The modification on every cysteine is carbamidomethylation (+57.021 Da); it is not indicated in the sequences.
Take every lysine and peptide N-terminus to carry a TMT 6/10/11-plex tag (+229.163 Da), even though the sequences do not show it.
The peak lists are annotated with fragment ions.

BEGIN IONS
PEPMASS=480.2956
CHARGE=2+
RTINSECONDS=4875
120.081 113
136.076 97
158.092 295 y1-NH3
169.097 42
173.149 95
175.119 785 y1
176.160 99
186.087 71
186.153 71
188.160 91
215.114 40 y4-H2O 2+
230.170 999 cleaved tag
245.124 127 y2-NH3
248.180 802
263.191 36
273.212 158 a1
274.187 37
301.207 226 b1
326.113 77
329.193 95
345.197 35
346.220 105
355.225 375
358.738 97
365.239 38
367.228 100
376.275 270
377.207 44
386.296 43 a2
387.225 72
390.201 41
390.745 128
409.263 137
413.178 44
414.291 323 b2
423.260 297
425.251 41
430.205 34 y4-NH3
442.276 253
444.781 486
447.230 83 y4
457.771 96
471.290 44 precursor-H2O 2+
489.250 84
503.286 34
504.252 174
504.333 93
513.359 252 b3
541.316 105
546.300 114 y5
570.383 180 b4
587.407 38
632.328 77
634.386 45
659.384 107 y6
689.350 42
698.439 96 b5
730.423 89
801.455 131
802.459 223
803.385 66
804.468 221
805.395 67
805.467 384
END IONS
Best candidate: ALVGQSR
Assignment confidence: very high
Lower-ranked matches: -
Mods: only the fixed ones; Formula: C38[13C]4H75N12[15N]O12; Calculated mass: 958.5763 Da; Precursor mass error: +0.4 ppm; Backbone bonds with an ion: 6 of 6; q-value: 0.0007; Protein match: Microtubule-associated serine/threonine-protein kinase 3 (MAST3, O60307); Residues: 353-359; Protein's organism: Homo sapiens; Precursor neutral mass: 958.577 Da; Residues whose order the peaks leave open: none

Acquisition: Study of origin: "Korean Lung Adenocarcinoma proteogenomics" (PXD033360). The material is from Homo sapiens. Sample details: material: lung tissue; clinical group: never-smoker lung adenocarcinoma without EGFR or ALK alteration; extract: tryptic peptides, high-pH reversed-phase fraction, global proteome; fraction: 4. Digestion of the proteins employed trypsin. Instrument: Q Exactive (fragmentation by HCD).